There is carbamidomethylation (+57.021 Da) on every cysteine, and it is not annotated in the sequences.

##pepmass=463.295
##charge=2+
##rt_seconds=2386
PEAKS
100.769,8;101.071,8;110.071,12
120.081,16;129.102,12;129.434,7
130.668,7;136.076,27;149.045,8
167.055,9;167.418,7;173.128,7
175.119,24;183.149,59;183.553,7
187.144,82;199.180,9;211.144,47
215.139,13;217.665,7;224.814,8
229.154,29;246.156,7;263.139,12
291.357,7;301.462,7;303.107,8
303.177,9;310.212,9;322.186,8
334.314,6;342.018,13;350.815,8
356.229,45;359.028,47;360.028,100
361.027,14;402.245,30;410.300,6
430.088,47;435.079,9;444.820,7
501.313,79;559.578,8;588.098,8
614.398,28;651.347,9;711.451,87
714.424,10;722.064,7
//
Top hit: TLPLVVAGR, almost certain
Matched intensity: 39%
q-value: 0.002
Measured neutral mass: 924.575 Da
Assigned peaks: 175.119 -> y1, 187.144 -> a2, 215.139 -> b2, 303.177 -> y3, 310.212 -> PLV internal, 356.229 -> y7++, 402.245 -> y4, 501.313 -> y5, 614.398 -> y6, 711.451 -> y7

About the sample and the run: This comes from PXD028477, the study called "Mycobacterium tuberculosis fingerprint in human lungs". The study's record names Homo sapiens and Mycobacterium tuberculosis H37Rv. The sample: material: exhaled breath condensate; extract: total protein, trypsin digest. Cleavage enzyme: trypsin. Measured on Q Exactive HF-X.